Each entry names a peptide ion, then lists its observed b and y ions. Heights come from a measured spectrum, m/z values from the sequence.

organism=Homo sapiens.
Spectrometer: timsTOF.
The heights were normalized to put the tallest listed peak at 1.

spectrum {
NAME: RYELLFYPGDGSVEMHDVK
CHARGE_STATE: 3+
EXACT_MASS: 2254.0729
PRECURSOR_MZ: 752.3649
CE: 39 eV
MZ,int,assignment
246.181,1.00,y(2)
361.208,0.25,y(3)
449.214,0.29,b(3)
498.267,0.10,y(4)
558.753,0.58,y(10)^2+
562.298,0.31,b(4)
587.264,0.41,y(11)^2+
629.308,0.29,y(5)
635.790,0.65,y(12)^2+
656.322,0.12,b(11)^2+
675.382,0.05,b(5)
717.322,0.66,y(13)^2+
758.350,0.37,y(6)
822.451,0.44,b(6)
857.419,0.83,y(7)
944.451,0.53,y(8)
968.461,0.05,y(17)^2+
985.514,0.43,b(7)
1001.472,0.22,y(9)
1005.457,0.35,b(17)^2+
1116.499,0.38,y(10)
1173.521,0.22,y(11)
1270.573,0.39,y(12)
}

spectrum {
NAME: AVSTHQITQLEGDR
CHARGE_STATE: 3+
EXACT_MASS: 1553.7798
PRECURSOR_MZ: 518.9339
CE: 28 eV
MZ,int,assignment
347.167,0.96,y(3)
409.704,0.69,y(7)^2+
476.210,0.85,y(4)
589.294,0.22,y(5)
624.310,0.36,b(6)
649.328,0.64,y(11)^2+
692.844,1.00,y(12)^2+
717.353,0.46,y(6)
737.394,0.22,b(7)
818.400,0.62,y(7)
838.442,0.47,b(8)
931.484,0.53,y(8)
966.500,0.60,b(9)
1059.543,0.18,y(9)
}

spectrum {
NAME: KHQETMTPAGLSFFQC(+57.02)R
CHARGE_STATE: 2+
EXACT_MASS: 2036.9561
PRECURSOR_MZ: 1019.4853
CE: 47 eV
MZ,int,assignment
335.150,1.00,y(2)
394.220,0.38,b(3)
523.262,0.73,b(4)
624.310,0.73,b(5)
755.350,1.00,b(6)
757.345,0.96,y(5)
844.377,0.70,y(6)
856.398,0.60,b(7)
953.451,0.94,b(8)
1024.488,0.34,b(9)
1085.520,0.39,y(9)
1182.572,0.52,y(10)
1194.594,0.60,b(11)
1644.751,0.35,y(14)
}

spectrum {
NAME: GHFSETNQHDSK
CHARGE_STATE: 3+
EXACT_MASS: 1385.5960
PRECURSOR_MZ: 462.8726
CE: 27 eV
MZ,int,assignment
195.088,0.25,b(2)
234.145,0.48,y(2)
342.156,0.10,b(3)
349.172,0.15,y(3)
429.188,0.31,b(4)
486.231,1.00,y(4)
558.231,0.22,b(5)
577.237,0.22,b(10)^2+
659.278,0.16,b(6)
728.332,0.17,y(6)
773.321,0.04,b(7)
829.380,0.24,y(7)
958.422,0.14,y(8)
1045.454,0.10,y(9)
}

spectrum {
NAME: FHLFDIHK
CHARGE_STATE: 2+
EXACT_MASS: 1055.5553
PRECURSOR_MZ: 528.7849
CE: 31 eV
MZ,int,assignment
285.135,0.71,b(2)
397.256,0.57,y(3)
398.219,0.43,b(3)
659.351,0.89,y(5)
660.314,0.37,b(5)
772.435,0.35,y(6)
773.398,1.00,b(6)
909.494,0.49,y(7)
910.457,0.08,b(7)
}

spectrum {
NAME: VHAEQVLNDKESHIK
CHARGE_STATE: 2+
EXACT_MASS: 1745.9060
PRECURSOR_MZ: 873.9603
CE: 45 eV
MZ,int,assignment
308.172,1.00,b(3)
397.256,0.31,y(3)
437.214,0.34,b(4)
484.288,0.57,y(4)
565.273,0.55,b(5)
613.330,0.44,y(5)
664.341,0.34,b(6)
777.425,0.26,b(7)
856.452,0.39,y(7)
970.495,0.38,y(8)
1263.633,0.29,b(11)
}

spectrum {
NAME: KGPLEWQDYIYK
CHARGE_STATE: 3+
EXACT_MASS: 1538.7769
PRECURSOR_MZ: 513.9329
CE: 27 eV
MZ,int,assignment
310.176,0.56,y(2)
423.260,1.00,y(3)
525.303,0.62,b(5)
586.324,0.48,y(4)
701.350,0.69,y(5)
711.382,0.15,b(6)
829.409,0.32,y(6)
1015.488,0.78,y(7)
1144.531,0.14,y(8)
}

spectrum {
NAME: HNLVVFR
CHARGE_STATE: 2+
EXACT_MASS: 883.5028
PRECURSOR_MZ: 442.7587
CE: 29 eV
MZ,int,assignment
252.109,0.33,b(2)
365.193,0.41,b(3)
421.256,0.27,y(3)
464.262,0.27,b(4)
520.324,0.35,y(4)
633.408,0.42,y(5)
747.451,1.00,y(6)
}

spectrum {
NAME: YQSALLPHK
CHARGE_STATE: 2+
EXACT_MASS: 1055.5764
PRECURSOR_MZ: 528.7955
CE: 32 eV
MZ,int,assignment
284.172,0.27,y(2)
292.129,0.51,b(2)
379.161,0.34,b(3)
381.224,1.00,y(3)
494.309,0.36,y(4)
563.282,0.57,b(5)
607.393,0.31,y(5)
676.366,0.18,b(6)
678.430,0.44,y(6)
765.462,0.89,y(7)
893.520,0.52,y(8)
}